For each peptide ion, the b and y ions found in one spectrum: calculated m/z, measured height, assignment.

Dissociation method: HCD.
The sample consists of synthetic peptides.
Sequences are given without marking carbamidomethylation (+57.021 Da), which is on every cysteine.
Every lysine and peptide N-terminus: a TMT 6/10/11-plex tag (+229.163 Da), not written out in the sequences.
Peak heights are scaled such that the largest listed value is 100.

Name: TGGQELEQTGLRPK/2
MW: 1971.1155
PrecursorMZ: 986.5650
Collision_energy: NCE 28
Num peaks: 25
331.22 41 b1
388.24 20 b2
445.26 15 b3
473.33 75 y2
573.32 28 b4
629.43 25 y3
635.89 16 y9++
702.36 65 b5
742.51 12 y4
750.40 100 b12++
798.93 20 b13++
799.54 35 y5
815.45 36 b6
821.46 27 y13++
900.58 30 y6
944.49 96 b7
1028.64 86 y7
1072.55 27 b8
1157.68 33 y8
1173.59 25 b9
1270.77 46 y9
1399.81 28 y10
1499.80 37 b12
1527.87 15 y11
1641.91 18 y13

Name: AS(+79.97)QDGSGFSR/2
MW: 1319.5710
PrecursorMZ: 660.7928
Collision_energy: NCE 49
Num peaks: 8
175.12 89 y1
262.15 17 y2
301.21 43 b1
409.22 4 y3
466.24 16 y4
553.27 6 y5
610.29 100 y6
725.32 5 y7

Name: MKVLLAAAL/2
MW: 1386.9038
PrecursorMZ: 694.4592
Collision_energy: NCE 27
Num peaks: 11
203.14 3 y2
345.21 1 y4
465.81 6 b4++
522.36 21 b5++
557.87 37 b6++
593.39 76 b7++
628.91 100 b8++
930.62 2 b4
1043.71 2 b5
1114.74 1 b6
1185.78 1 b7

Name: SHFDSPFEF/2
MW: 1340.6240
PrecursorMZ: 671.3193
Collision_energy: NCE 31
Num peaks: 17
166.09 14 y1
295.13 4 y2
317.20 5 b1
358.68 23 b4++
402.20 72 b5++
450.72 83 b6++
454.26 33 b2
524.26 23 b7++
539.25 13 y4
588.78 22 b8++
601.33 20 b3
626.28 3 y5
716.36 83 b4
803.39 100 b5
900.44 3 b6
1047.51 17 b7
1176.55 5 b8

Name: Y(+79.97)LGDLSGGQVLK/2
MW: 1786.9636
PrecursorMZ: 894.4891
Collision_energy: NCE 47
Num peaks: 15
376.28 80 y1
473.20 97 b1
489.36 38 y2
586.28 19 b2
588.43 13 y3
643.31 19 b3
758.33 100 b4
773.51 5 y5
830.53 4 y6
871.42 12 b5
917.56 4 y7
1015.47 3 b7
1030.65 5 y8
1072.49 4 b8
1200.55 5 b9

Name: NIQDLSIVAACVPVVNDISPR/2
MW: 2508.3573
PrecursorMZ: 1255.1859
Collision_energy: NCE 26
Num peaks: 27
175.12 2 y1
272.17 7 y2
344.21 7 b1
359.20 7 y3
457.30 10 b2
472.29 24 y4
585.36 9 b3
587.31 4 y5
699.36 2 y13++
700.38 31 b4
701.36 10 y6
800.43 4 y7
813.47 15 b5
900.50 10 b6
996.55 34 y9
1013.58 15 b7
1095.62 7 y10
1112.65 22 b8
1183.69 13 b9
1254.73 100 b10
1326.68 11 y12
1397.72 13 y13
1414.76 7 b11
1496.79 11 y14
1513.82 9 b12
1609.87 4 y15
1809.99 5 y17

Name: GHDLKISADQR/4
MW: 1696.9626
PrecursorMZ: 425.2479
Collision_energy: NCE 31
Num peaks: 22
175.12 8 y1
212.63 38 b2++
270.14 83 b3++
287.19 4 b1
303.18 80 y2
326.68 21 b4++
337.21 100 b5+++
374.91 7 b6+++
403.92 4 b7+++
418.20 7 y3
424.25 16 b2
465.94 5 b9+++
489.24 16 y4
505.31 51 b5++
523.81 37 y7++
539.28 38 b3
561.86 3 b6++
576.27 53 y5
580.35 11 y8++
637.87 9 y9++
652.36 2 b4
689.36 20 y6

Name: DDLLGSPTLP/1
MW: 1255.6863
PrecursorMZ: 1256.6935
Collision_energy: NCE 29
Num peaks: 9
345.20 5 b1
427.26 6 y4
460.22 18 b2
573.31 16 b3
686.39 44 b4
743.41 23 b5
830.45 99 b6
1028.55 38 b8
1141.63 100 b9